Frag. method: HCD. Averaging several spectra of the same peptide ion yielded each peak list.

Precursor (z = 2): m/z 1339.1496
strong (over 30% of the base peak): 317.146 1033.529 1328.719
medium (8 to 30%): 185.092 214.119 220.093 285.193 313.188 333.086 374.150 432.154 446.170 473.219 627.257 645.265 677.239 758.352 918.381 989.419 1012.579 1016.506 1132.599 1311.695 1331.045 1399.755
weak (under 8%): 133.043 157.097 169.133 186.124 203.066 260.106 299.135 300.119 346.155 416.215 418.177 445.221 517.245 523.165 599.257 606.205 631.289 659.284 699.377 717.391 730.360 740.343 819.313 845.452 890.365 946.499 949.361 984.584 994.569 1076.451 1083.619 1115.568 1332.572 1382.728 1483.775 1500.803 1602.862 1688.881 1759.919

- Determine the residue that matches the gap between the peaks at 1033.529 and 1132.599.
  Measured gap 99.070 versus residue mass 99.068: a match to valine (V).

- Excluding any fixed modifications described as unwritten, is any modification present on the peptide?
  Yes, the peptide bears carbamidomethylation on C5 and carbamidomethylation on C9.

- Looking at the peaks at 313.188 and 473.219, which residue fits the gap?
  Difference 160.031, in line with cysteine (C) with carbamidomethylation (residue mass 160.031).

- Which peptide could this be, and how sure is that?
  GGVVC(cam)GDLC(cam)ASTTAPVVSTRVSSVPSN, 0.99

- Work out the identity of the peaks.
  y2 +SN (220.093); y3 +P (317.146); y4 +V (416.215); y8 (845.452); y9 +T (946.499); y10 +S (1033.529); y11 +V (1132.599); y13 +PV (1328.719); y14 +A (1399.755); y15 +T (1500.803); y17 +ST (1688.881); y18 +A (1759.919); b3 +GGV (214.119); b4 +V (313.188); b5 +C(cam) (473.219); b7 +GD (645.265); b8 +L (758.352); b9 +C(cam) (918.381); b10 +A (989.419); b11 +S (1076.451); y2-NH3 (203.066); y3-H2O (299.135); y3-NH3 (300.119); y10-NH3 (1016.506); y11-NH3 (1115.568); y13-NH3 (1311.695); y14-NH3 (1382.728); y15-NH3 (1483.775); b7-H2O (627.257); b8-H2O (740.343); a3 (186.124); a4 (285.193); a5 (445.221); a8 (730.360); GV internal (157.097); PS internal (185.092); VC(cam) internal (260.106); C(cam)GD internal (333.086); VC(cam)GD internal (432.154); C(cam)GDL internal (446.170); imm. C(cam) (133.043)

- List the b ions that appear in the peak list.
  b3, b4, b5, b7, b8, b9, b10 and b11.

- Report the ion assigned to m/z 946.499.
  What appears at m/z 946.499 is y9, namely the last 9 residues (TRVSSVPSN), charge 1+.